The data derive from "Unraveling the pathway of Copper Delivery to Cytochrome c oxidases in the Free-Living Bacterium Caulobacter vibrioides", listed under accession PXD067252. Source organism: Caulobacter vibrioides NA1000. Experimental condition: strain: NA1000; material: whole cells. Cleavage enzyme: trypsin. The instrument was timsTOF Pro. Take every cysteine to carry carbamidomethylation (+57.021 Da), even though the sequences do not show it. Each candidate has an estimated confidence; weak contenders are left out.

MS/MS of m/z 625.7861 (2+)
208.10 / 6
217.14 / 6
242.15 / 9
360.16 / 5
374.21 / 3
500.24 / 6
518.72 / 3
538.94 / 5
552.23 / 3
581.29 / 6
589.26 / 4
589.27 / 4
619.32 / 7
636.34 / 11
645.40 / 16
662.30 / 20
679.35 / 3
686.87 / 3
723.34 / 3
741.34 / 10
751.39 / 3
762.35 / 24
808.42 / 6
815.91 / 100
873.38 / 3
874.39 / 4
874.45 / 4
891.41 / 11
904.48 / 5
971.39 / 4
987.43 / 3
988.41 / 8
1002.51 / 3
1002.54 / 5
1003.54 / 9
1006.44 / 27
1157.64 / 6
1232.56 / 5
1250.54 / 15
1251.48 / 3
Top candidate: MIDQTCQGAAR, 0.90
Molecular formula: C48H83N17O18S2; Error: +2.6 ppm; Explained intensity: 24%; Bonds covered: 4 of 10; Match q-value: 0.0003; Measured neutral mass: 1249.558 Da; Stretches of unproven order: M1-I2, Q4-T5, C6-Q7, G8-R11
Peak annotations:
- y4, 374.21
- y6, 662.30
- y8, 891.41
- y9, 1006.44
- b3, 360.16
- b5, 589.26
- y8-H2O, 873.38
- y8-NH3, 874.39
- y9-H2O, 988.41
- a2, 217.14